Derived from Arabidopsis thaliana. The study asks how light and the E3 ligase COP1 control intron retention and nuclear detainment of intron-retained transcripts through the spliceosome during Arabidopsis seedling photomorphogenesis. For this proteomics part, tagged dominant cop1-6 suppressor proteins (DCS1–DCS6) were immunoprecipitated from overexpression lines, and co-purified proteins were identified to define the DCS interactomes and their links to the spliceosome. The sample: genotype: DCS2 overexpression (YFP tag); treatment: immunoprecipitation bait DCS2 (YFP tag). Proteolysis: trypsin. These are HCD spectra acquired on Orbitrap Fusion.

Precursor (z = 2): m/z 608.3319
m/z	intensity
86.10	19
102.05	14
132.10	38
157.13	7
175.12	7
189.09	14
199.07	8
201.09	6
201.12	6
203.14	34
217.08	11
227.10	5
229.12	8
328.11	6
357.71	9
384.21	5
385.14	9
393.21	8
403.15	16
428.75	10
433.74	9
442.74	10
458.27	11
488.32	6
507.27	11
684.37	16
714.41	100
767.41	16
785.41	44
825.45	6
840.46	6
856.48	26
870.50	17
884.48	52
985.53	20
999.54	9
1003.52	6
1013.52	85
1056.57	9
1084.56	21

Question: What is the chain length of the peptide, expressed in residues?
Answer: The peptide is 11 residues long.

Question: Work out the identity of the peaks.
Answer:
132.10 → y1 +L
203.14 → y2 +A
189.09 → b2 +TS
458.27 → b4 +LR
684.37 → b6 +PE
785.41 → b7 +T
393.21 → b7^2+
884.48 → b8 +V
442.74 → b8^2+
1013.52 → b9 +E
507.27 → b9^2+
1084.56 → b10 +A
767.41 → b7-H2O
384.21 → b7-H2O^2+
433.74 → b8-H2O^2+
856.48 → a8
985.53 → a9
1056.57 → a10
201.09 → int(EA)
201.12 → int(SL)
227.10 → int(PE)
229.12 → int(VE)
86.10 → imm(L/I)
102.05 → imm(E)

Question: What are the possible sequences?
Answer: TSLRPETVEAL
Assignment confidence: 99%

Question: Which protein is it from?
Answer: Zinc finger BED domain-containing protein DAYSLEEPER (HAT, Q9M2N5), residues 657 to 667; it is shared, with other genes numbering 2.

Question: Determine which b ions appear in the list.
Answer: b2, b4, b6, b7, b8, b9 and b10.

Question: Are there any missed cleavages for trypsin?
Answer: Zero.

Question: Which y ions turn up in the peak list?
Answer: y1 and y2.